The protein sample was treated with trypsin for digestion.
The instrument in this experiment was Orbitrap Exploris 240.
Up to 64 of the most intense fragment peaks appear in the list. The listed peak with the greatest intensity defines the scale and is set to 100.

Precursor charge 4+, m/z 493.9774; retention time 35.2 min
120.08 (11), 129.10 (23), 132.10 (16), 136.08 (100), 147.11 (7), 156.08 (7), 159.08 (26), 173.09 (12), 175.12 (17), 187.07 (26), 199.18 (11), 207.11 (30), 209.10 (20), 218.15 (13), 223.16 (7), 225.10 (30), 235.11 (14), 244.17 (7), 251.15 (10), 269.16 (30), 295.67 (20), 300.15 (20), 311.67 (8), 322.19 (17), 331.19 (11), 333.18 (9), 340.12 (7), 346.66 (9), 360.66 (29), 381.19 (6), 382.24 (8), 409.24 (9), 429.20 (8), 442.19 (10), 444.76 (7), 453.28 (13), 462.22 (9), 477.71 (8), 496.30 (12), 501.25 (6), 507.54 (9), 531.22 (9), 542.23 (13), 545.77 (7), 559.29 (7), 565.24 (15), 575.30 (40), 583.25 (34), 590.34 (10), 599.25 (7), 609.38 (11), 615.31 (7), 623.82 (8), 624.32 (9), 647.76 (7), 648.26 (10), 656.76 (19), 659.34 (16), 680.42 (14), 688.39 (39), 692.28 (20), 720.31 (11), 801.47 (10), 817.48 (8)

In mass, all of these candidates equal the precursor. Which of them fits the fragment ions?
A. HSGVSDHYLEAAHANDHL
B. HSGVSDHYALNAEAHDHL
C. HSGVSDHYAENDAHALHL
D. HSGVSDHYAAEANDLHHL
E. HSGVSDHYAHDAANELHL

HSGVSDHYAENDAHALHL, listed as C.

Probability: 0.99
Fragment annotation: 132.10 -> y1, 136.08 -> imm(Y), 159.08 -> int DA-CO, 187.07 -> int DA, 207.11 -> int YA-CO, 209.10 -> int AH, 225.10 -> b2, 235.11 -> int YA, 251.15 -> y2-H2O, 269.16 -> y2, 295.67 -> y5 2+, 322.19 -> int HAL, 331.19 -> y6 2+, 340.12 -> int SDH, 360.66 -> b7 2+, 381.19 -> b4, 382.24 -> y3, 442.19 -> b8 2+, 453.28 -> y4, 477.71 -> b9 2+, 501.25 -> y9-H2O 2+, 507.54 -> b14 3+, 531.22 -> b15 3+, 542.23 -> b10 2+, 545.77 -> y10 2+, 565.24 -> b6-H2O, 583.25 -> b6, 590.34 -> y5, 599.25 -> b11 2+, 647.76 -> b12-H2O 2+, 648.26 -> b12-H2O 2+ iso1, 656.76 -> b12 2+, 692.28 -> b13 2+, 720.31 -> b7